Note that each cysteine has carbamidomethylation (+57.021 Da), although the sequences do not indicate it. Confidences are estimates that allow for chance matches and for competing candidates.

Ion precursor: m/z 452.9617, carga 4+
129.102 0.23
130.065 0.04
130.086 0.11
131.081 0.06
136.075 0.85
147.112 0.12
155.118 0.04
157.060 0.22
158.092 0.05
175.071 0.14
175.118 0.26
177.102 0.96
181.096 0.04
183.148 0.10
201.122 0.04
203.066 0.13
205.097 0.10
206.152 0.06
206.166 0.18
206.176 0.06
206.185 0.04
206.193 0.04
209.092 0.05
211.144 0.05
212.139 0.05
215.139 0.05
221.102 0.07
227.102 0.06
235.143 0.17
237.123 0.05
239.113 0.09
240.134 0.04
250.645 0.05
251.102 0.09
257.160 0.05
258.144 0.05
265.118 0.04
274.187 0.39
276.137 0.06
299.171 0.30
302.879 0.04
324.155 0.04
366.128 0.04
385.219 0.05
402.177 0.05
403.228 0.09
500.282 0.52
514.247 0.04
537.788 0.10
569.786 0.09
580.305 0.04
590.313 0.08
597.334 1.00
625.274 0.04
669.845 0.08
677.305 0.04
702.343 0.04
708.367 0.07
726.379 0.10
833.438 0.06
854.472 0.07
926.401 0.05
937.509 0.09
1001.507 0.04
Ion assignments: [(175.118, "y(1)"), (274.187, "y(2)"), (403.228, "y(3)"), (500.282, "y(4)"), (250.645, "y(4) 2+"), (597.334, "y(5)"), (299.171, "y(5) 2+"), (726.379, "y(6)"), (854.472, "y(7)"), (1001.507, "y(8)"), (569.786, "y(9) 2+"), (205.097, "b(2)"), (158.092, "y(1)-NH3"), (257.160, "y(2)-NH3"), (385.219, "y(3)-H2O"), (580.305, "y(5)-NH3"), (708.367, "y(6)-H2O"), (937.509, "y(8)-CH4SO"), (537.788, "y(9)-CH4SO 2+"), (177.102, "a(2)"), (175.071, "internal SD-CO"), (203.066, "internal SD"), (209.092, "internal EP-H2O"), (221.102, "internal TH-H2O"), (227.102, "internal EP"), (237.123, "internal YT-CO"), (239.113, "internal TH"), (240.134, "internal KE-H2O"), (258.144, "internal KE"), (265.118, "internal YT"), (276.137, "internal M[Oxidation]K"), (324.155, "internal EPP"), (366.128, "internal SDY"), (402.177, "internal YTH"), (514.247, "internal THM[Oxidation]K"), (136.075, "imm(Y)")]
Top candidate: GFSDYTHM[Oxidation]KEPPEVR
Reliability: 99%
Modified residues: oxidation on M8; Mass error: -1.2 ppm; Matched intensity: 74%; Bond coverage: 10 of 14; Protein match: Nebulette (Nebl, Q0II04); Protein positions: 135-149; Protein's organism: Mus musculus; Measured neutral mass: 1807.818 Da; Residues whose order the peaks leave open: G1-F2, S3-T6

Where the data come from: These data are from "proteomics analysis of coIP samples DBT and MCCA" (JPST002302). In terms of species, the sample is from Mus musculus. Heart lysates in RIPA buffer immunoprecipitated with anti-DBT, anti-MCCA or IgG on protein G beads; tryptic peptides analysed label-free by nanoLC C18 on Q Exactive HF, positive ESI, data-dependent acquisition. Experimental condition: treatment: anti-MCCA antibody pull-down. Protein digestion was performed with trypsin. The experiment used HCD for fragmentation.